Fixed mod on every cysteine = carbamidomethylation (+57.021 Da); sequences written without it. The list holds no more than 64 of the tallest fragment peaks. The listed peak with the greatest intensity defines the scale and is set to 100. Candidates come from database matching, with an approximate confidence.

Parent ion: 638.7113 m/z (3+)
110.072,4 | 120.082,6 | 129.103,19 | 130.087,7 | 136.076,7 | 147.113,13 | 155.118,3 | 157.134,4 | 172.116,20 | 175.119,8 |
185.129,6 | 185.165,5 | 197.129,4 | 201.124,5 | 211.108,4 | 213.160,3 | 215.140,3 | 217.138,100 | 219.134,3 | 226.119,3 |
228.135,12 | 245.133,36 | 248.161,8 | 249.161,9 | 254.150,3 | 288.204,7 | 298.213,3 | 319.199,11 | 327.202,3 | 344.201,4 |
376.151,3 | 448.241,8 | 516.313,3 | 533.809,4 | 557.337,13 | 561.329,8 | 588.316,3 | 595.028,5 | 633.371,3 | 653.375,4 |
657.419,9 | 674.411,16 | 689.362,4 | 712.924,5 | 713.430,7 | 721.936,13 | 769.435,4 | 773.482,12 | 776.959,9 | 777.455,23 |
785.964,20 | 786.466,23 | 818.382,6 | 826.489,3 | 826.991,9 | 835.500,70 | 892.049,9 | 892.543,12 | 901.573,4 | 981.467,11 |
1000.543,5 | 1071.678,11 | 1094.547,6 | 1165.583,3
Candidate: MIVQENKGLKVLIEATK, almost certain
Modified residues: none; Monoisotopic mass: 1913.1020 Da; Bond coverage: 14 of 16; Taxon: Homo sapiens; Residues the ladder does not order: N6-K7, G8-L9
Assignments: 129.103 (y1-H2O) | 130.087 (y1-NH3) | 147.113 (y1) | 185.165 (internal-IV-CO) | 213.160 (internal-IV) | 217.138 (a2) | 228.135 (internal-VQ) | 245.133 (b2) | 248.161 (y2) | 319.199 (y3) | 344.201 (b3) | 448.241 (y4) | 557.337 (y15^3) | 561.329 (y5) | 595.028 (y16^3) | 657.419 (y12^2) | 674.411 (y6) | 712.924 (y13-H2O^2) | 713.430 (y13-NH3^2) | 721.936 (y13^2) | 773.482 (y7) | 776.959 (y14-H2O^2) | 777.455 (y14-NH3^2) | 785.964 (y14^2) | 786.466 (y14^2 M+1) | 826.489 (y15-H2O^2) | 826.991 (y15-NH3^2) | 835.500 (y15^2) | 892.049 (y16^2) | 892.543 (y16^2 M+1) | 901.573 (y8) | 1071.678 (y10)

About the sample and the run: The origin of the sample is Homo sapiens. Enzymatic digestion was performed using trypsin. Fragmentation: HCD.